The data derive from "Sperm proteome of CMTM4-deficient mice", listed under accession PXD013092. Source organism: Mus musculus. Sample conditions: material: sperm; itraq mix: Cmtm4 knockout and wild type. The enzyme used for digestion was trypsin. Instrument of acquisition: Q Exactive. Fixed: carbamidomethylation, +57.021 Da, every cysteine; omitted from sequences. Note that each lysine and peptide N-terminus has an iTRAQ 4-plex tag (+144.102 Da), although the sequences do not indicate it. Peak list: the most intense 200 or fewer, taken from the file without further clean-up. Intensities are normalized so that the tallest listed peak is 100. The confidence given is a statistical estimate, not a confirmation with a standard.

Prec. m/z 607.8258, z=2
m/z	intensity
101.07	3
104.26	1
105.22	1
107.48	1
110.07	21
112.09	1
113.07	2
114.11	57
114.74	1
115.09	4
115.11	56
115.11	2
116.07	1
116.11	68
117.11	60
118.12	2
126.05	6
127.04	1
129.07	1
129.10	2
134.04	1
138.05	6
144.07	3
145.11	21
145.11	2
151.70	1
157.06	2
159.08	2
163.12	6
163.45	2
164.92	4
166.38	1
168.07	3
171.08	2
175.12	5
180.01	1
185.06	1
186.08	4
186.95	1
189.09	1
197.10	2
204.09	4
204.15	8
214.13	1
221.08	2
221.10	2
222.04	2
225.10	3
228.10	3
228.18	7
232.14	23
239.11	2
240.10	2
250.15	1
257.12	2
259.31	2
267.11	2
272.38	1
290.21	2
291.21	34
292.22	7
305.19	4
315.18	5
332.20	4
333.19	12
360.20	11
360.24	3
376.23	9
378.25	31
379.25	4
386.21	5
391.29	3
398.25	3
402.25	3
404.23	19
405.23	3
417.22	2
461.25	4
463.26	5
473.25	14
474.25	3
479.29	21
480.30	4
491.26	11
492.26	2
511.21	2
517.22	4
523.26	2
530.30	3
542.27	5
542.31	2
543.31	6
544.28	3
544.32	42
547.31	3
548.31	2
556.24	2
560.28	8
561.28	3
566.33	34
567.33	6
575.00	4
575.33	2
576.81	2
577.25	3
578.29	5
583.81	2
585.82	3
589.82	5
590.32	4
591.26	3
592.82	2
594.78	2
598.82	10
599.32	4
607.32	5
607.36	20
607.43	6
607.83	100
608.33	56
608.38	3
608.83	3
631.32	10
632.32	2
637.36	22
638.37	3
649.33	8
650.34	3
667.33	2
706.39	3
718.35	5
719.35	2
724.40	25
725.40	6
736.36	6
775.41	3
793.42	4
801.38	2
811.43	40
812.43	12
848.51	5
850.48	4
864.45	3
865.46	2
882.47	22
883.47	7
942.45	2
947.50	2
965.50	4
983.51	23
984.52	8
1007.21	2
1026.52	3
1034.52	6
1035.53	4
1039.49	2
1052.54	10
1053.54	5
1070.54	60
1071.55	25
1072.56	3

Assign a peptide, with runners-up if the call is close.
STASSASTSK
Certainty: near certain

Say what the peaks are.
reporter ion (114.11) | reporter ion (115.11) | reporter ion (115.11) | reporter ion (116.11) | reporter ion (117.11) | reporter ion iso1 (118.12) | cleaved tag (145.11) | internal AS (159.08) | internal ST-H2O (171.08) | internal ST (189.09) | a1 (204.15) | b1 (232.14) | y1 (291.21) | y1 iso1 (292.22) | a2 (305.19) | b2-H2O (315.18) | b2 (333.19) | y2-H2O (360.24) | a3 (376.23) | y2 (378.25) | y2 iso1 (379.25) | b3-H2O (386.21) | b3 (404.23) | b3 iso1 (405.23) | a4 (463.26) | b4-H2O (473.25) | b4-H2O iso1 (474.25) | y3 (479.29) | y3 iso1 (480.30) | b4 (491.26) | b4 iso1 (492.26) | b5-H2O (560.28) | b5-H2O iso1 (561.28) | y4 (566.33) | y4 iso1 (567.33) | b5 (578.29) | parent-H2O++ (598.82) | parent-H2O++ iso1 (599.32) | parent++ (607.83) | parent++ iso1 (608.33) | parent++ iso2 (608.83) | b6-H2O (631.32) | b6-H2O iso1 (632.32) | y5 (637.36) | y5 iso1 (638.37) | b6 (649.33) | b6 iso1 (650.34) | y6-H2O (706.39) | b7-H2O (718.35) | b7-H2O iso1 (719.35) | y6 (724.40) | y6 iso1 (725.40) | b7 (736.36) | y7-H2O (793.42) | y7 (811.43) | y7 iso1 (812.43) | y8-H2O (864.45) | y8-H2O iso1 (865.46) | y8 (882.47) | y8 iso1 (883.47) | y9-H2O (965.50) | y9 (983.51) | y9 iso1 (984.52)